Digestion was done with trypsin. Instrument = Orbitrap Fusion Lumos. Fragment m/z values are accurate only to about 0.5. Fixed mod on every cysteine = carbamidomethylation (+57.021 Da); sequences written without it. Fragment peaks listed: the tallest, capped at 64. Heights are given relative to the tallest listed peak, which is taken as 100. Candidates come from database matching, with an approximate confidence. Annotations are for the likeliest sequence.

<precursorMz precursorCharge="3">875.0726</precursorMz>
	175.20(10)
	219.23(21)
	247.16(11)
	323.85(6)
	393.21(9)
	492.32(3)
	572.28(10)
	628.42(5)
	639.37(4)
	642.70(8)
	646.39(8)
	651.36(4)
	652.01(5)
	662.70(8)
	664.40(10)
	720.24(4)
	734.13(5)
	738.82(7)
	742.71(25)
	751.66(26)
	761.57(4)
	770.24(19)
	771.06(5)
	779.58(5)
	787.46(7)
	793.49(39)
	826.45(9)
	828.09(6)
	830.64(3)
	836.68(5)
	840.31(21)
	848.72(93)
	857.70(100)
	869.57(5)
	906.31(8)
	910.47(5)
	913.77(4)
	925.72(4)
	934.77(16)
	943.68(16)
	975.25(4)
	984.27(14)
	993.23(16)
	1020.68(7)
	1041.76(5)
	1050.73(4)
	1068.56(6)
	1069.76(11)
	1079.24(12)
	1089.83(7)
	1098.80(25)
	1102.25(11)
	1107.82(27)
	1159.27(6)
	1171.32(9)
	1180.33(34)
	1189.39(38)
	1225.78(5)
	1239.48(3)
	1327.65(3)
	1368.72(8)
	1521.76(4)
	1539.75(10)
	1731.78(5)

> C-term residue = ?
Arginine, i.e. R.

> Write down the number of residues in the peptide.
Peptide length = 24 residues.

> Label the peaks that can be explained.
y1 +R = 175.20, y5 = 646.39, y5²⁺ = 323.85, y6 +D = 761.57, y11²⁺ = 651.36, y13²⁺ +AE = 751.66, y15²⁺ +PD = 857.70, y15³⁺ = 572.28, y17²⁺ +GD = 943.68, y18²⁺ +V = 993.23, y18³⁺ = 662.70, y19²⁺ +D = 1050.73, y20²⁺ +G = 1079.24, y21²⁺ +G = 1107.82, y21³⁺ = 738.82, y22²⁺ +Y = 1189.39, y22³⁺ = 793.49, y23³⁺ +V = 826.45, b2 +FV = 247.16, b6 = 639.37, b9 +VGD = 910.47, b21²⁺ = 1089.83, y5-H2O = 628.42, y13-H2O²⁺ = 742.71, y17-H2O²⁺ = 934.77, y18-H2O²⁺ = 984.27, y19-H2O²⁺ = 1041.76, y21-H2O²⁺ = 1098.80, y22-H2O²⁺ = 1180.33, a2 = 219.23, y7 or y15-H2O²⁺ = 848.72, y16-H2O²⁺ or y16-NH3²⁺ = 906.31

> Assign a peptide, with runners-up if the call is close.
FVYGGDVGDPDAEPSRLSDAERDR
Probability correct: 99%